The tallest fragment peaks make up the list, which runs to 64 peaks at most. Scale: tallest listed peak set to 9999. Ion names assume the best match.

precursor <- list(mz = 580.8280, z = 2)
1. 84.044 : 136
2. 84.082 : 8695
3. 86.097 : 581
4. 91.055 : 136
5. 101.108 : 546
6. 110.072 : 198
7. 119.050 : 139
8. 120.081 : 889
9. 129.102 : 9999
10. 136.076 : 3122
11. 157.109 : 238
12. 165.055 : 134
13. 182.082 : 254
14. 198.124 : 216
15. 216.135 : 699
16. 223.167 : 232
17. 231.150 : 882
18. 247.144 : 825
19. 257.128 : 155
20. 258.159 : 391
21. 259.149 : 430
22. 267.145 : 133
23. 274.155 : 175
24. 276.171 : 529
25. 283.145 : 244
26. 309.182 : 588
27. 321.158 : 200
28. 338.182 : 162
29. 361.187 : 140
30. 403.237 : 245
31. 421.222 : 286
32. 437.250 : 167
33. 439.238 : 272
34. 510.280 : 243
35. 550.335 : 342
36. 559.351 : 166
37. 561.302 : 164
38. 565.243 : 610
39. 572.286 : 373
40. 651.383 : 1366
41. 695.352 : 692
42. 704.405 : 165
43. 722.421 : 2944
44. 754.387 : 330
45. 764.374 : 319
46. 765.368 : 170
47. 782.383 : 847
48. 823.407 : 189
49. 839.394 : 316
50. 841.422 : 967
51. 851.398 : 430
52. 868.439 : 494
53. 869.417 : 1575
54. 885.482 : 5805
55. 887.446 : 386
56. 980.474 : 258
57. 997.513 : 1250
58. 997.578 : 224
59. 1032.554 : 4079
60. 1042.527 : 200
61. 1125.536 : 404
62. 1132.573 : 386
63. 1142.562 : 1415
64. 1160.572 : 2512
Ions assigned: 182.082 (y1 +Y), 338.182 (y2 +R), 437.250 (y3 +V), 550.335 (y4 +L), 651.383 (y5 +T), 722.421 (y6 +A), 885.482 (y7 +Y), 1032.554 (y8 +F), 276.171 (b2 +KF), 439.238 (b3 +Y), 321.158 (y2-17), 704.405 (y6-18), 258.159 (b2-18), 259.149 (b2-17), 421.222 (b3-18), 403.237 (b7-18^2+), 101.108 (a1), 84.082 (Imm-K-17), 86.097 (Imm-L/I), 120.081 (Imm-F), 136.076 (Imm-Y)
Leading candidate: KFYATLVRY [confident]
PTMs: none; Molecular formula: C57H85N13O13; Error: +2.1 ppm; Intensity explained: 51%; Protein match: AT-rich interactive domain-containing protein 1B (ARID1B, Q8NFD5); Location: 2180-2188; Taxon: Homo sapiens; Neutral mass: 1159.641 Da; Stretches of unproven order: none

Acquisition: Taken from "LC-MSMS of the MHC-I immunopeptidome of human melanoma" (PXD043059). The sample material stems from Homo sapiens. Recorded for this sample: extract: MHC class I immunoprecipitated peptides. No protease digestion was performed before the peptides were measured. These spectra were measured on orbitrap.